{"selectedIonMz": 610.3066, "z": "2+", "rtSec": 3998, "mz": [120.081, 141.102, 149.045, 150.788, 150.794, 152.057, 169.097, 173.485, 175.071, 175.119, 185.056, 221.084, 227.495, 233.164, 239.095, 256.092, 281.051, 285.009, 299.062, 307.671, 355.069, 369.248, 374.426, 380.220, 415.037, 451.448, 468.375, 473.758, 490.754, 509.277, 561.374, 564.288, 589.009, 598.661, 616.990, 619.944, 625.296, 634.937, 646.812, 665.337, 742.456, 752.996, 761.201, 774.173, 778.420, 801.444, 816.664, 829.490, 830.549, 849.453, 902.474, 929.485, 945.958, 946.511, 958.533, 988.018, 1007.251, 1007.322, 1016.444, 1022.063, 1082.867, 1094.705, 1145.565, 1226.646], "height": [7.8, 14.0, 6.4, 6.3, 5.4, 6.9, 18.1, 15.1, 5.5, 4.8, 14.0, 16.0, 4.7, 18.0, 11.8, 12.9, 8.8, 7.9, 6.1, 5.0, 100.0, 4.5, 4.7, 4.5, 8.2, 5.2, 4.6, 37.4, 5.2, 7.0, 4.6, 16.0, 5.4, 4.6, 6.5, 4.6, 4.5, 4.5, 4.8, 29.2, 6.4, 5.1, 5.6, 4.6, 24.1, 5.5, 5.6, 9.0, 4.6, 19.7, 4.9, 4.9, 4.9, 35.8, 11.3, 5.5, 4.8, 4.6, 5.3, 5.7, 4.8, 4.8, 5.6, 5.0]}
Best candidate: DSAPALTGAFNR, 99%
Calculated monoisotopic mass: 1218.5993 Da
Error: -0.5 ppm
Intensity explained: 33%
Protein: Fe/B12 periplasmic-binding domain-containing protein (CHLRE_06g278168v5, A0A2K3DP07)
Position in protein: 49-60
Neutral mass: 1218.599 Da
Ion assignments:
175.119 y1
564.288 y5
665.337 y6
778.420 y7
849.453 y8
946.511 y9
473.758 y9++
509.277 y10++
929.485 y9-NH3
185.056 b2-H2O
256.092 b3-H2O
175.071 a2
120.081 imm. F

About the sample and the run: Taxon: Chlamydomonas reinhardtii. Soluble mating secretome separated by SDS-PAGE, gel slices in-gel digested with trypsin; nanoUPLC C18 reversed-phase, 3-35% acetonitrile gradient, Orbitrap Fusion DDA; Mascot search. Protein cleavage by trypsin. Recorded on Orbitrap Fusion.